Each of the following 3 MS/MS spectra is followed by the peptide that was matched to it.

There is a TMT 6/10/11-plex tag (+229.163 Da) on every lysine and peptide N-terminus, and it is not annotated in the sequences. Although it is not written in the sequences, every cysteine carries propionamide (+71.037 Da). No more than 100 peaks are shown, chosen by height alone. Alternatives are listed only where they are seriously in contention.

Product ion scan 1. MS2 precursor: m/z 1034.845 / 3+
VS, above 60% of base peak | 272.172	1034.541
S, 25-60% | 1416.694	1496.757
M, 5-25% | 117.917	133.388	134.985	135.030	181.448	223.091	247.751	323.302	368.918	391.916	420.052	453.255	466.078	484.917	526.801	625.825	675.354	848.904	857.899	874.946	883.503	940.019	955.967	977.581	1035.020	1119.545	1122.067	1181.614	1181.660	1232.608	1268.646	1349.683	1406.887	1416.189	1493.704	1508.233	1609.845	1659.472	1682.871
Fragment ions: 272.172: y2 | 453.255: b6^2 | 625.825: b9-18^2 | 675.354: b10-18^2 | 1119.545: y10 | 1181.614: b8 | 1232.608: y11 | 1268.646: b9 | 1416.189: b23^2 | 1416.694: b23^2 isotope | 1493.704: y13 | 1496.757: b11 | 1609.845: b12
Best match: NPVVHEFESVELSCIITDSQTSDPR
ID confidence: 90%
Alternatives: none close

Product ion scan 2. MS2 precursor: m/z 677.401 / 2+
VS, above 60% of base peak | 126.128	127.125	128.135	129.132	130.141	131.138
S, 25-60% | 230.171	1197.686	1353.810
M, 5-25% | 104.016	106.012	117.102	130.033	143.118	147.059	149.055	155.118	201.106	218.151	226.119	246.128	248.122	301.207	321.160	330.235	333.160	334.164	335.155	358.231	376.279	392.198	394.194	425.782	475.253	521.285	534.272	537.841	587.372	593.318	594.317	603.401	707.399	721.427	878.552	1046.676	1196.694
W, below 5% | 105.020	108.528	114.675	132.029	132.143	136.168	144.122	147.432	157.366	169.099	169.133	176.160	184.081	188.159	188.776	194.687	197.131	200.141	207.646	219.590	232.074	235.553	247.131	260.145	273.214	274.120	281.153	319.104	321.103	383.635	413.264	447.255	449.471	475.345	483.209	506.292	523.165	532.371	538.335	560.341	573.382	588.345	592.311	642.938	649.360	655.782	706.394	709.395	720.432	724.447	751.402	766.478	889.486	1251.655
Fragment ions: 126.128: reporter ion | 127.125: reporter ion | 128.135: reporter ion | 129.132: reporter ion | 130.141: reporter ion | 131.138: reporter ion | 132.143: reporter ion isotope | 230.171: whole tag | 273.214: a1 | 301.207: b1 | 376.279: y1 | 447.255: a2 | 475.253: b2 | 475.345: y2 | 532.371: y3 | 560.341: a3 | 588.345: b3 | 603.401: y4 | 751.402: b4 | 766.478: y5
Best match: ACLYAGVK
ID confidence: 90%
Alternatives: none close

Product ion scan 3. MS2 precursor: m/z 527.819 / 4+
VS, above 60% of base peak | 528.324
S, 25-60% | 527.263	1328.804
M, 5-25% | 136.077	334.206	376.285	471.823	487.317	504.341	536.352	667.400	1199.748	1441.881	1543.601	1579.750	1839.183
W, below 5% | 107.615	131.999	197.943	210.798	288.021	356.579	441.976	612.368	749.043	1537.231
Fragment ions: 136.077: Imm-Y | 334.206: y3^2 | 376.285: y1 | 471.823: b4^2 | 487.317: y2-17 | 504.341: y2 | 536.352: b5^2 | 667.400: y3 | 1199.748: b6 | 1328.804: b7 | 1441.881: b8
Best match: ILKEEQELYQK
ID confidence: 99%
Alternatives: none close

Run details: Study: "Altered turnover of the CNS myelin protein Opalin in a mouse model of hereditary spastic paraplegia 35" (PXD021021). The sample comes from Mus musculus. The proteins were cleaved with trypsin. These spectra were measured on LTQ Orbitrap Velos. The software merged each recognised isotope cluster into one peak at charge 1.